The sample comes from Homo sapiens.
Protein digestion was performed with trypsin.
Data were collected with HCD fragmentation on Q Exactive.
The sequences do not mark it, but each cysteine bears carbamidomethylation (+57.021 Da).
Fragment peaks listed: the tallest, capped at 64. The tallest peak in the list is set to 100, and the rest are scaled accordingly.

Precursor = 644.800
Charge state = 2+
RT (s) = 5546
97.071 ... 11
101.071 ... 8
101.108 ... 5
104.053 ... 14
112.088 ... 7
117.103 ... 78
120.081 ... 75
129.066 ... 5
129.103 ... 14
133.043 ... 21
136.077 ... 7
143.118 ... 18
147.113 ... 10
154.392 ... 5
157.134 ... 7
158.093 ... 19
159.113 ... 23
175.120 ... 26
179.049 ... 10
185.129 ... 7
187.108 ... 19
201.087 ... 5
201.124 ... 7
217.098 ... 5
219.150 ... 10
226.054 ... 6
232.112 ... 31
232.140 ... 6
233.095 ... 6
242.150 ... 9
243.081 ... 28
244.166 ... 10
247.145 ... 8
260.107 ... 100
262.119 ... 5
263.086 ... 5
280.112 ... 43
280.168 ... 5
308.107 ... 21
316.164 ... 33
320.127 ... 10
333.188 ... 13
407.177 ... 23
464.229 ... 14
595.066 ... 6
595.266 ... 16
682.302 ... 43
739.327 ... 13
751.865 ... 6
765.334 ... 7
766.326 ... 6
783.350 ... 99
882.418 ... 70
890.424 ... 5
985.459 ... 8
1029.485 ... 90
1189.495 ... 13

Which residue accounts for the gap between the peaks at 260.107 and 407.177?
Delta = 147.070; match: phenylalanine (F) (residue mass 147.068).

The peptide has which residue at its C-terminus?
R, arginine.

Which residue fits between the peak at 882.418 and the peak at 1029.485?
A difference of 147.067 is observed; it matches phenylalanine (F), residue mass 147.068.

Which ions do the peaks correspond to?
b2 260.107
y7 783.350
y9 1029.485
F immonium 120.081
y8 882.418
y6 682.302
CF-CO internal 280.112
y3-NH3 316.164
a2 232.112
y1 175.120
b3 407.177
CF internal 308.107
C(cam) immonium 133.043
y1-NH3 158.093
y5 595.266
M immonium 104.053
y4 464.229
y3 333.188
TSM internal 320.127
FV-CO internal 219.150
FV internal 247.145
VT internal 201.124
R-NH3 immonium 112.088
y7-H2O 765.334
MT internal 233.095
y2 232.140
y7-NH3 766.326
MM internal 263.086

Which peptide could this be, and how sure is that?
1. VCFVTSMMTGR	confident, 99%